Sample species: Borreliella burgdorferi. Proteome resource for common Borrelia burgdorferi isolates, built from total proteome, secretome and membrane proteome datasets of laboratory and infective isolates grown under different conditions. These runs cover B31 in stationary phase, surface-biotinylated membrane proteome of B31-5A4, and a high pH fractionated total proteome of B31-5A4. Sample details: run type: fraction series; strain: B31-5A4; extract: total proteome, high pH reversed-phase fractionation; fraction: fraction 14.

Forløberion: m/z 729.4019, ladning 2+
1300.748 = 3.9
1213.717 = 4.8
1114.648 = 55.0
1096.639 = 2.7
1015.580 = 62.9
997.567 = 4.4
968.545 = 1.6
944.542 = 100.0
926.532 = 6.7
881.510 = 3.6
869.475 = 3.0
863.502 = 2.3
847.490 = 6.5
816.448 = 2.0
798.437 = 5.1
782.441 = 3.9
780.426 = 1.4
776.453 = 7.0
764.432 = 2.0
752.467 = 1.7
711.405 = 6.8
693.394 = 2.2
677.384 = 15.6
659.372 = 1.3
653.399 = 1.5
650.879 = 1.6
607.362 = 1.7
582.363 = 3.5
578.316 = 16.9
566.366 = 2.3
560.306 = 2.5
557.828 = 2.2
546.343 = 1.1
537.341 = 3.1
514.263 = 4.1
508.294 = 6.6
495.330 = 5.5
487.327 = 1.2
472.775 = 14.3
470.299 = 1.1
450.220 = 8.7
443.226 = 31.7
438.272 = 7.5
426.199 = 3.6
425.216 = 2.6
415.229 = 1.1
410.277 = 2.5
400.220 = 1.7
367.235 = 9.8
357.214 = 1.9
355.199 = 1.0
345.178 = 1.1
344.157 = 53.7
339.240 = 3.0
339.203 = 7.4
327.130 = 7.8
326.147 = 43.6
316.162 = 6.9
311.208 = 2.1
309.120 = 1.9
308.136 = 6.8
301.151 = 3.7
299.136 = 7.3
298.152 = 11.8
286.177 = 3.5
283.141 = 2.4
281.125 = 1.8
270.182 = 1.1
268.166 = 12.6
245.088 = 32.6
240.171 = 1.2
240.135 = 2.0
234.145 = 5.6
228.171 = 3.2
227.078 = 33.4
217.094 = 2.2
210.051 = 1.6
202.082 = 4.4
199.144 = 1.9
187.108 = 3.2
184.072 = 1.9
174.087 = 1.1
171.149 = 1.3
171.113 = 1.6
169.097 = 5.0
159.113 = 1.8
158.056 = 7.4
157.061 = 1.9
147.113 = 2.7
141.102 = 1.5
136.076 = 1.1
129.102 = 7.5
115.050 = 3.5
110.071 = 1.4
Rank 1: [Acetyl]-N[Deamidated]SVVAPAVVKSESK
Estimated probability: 90%
Alternative assignments: none
Cleavages seen: 12 of 13
Neutral mass: 1456.789 Da
Stretches of unproven order: S11-E12
Fragment annotation: 147.113 = y1, 234.145 = y2, 450.220 = y4, 578.316 = y5, 677.384 = y6, 776.453 = y7, 847.490 = y8, 944.542 = y9, 472.775 = y9++, 1015.580 = y10, 508.294 = y10++, 1114.648 = y11, 557.828 = y11++, 1213.717 = y12, 607.362 = y12++, 1300.748 = y13, 650.879 = y13++, 129.102 = y1-H2O, 345.178 = y3-H2O, 560.306 = y5-H2O, 659.372 = y6-H2O, 926.532 = y9-H2O, 997.567 = y10-H2O, 1096.639 = y11-H2O, 141.102 = int(AP-CO), 159.113 = int(SV-CO), 169.097 = int(AP), 171.113 = int(VA), 171.149 = int(VV-CO), 187.108 = int(SV), 199.144 = int(VV), 228.171 = int(VK), 240.135 = int(APA), 268.166 = int(VAP), 270.182 = int(VVA), 286.177 = int(SVV), 339.203 = int(VAPA), 357.214 = int(SVVA), 367.235 = int(VVAP), 495.330 = int(PAVVK), 582.363 = int(PAVVKS)